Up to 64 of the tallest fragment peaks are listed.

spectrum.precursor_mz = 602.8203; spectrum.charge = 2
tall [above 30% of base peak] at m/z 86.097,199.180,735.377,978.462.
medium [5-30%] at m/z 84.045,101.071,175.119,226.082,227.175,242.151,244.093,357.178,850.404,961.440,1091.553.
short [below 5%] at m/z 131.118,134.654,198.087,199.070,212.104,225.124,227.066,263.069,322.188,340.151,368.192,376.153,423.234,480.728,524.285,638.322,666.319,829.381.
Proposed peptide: ILQDPNTTFR
Match confidence: 99%
PTMs: none
Molecular formula: C53H85N15O17
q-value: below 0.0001
Measured neutral mass: 1203.626 Da
Order taken from the database: none
What each peak is: 175.12 y1+; 322.19 y2+; 423.23 y3+; 524.29 y4+; 638.32 y5+; 735.38 y6+; 368.19 y6++; 850.40 y7+; 978.46 y8+; 1091.55 y9+; 227.18 b2+; 961.44 y8-NH3+; 480.73 y8-H2O++; 199.18 a2+; 212.10 int PN; 242.15 int LQ; 244.09 int QD; 357.18 int LQD; 84.05 immonium Q-NH3; 86.10 immonium L/I; 101.07 immonium Q

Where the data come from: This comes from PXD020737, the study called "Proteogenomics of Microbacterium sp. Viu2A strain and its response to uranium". The sample was prepared from Microbacterium sp. Sample conditions: strain: Viu2A. Protease: trypsin. Instrument used: Q Exactive HF.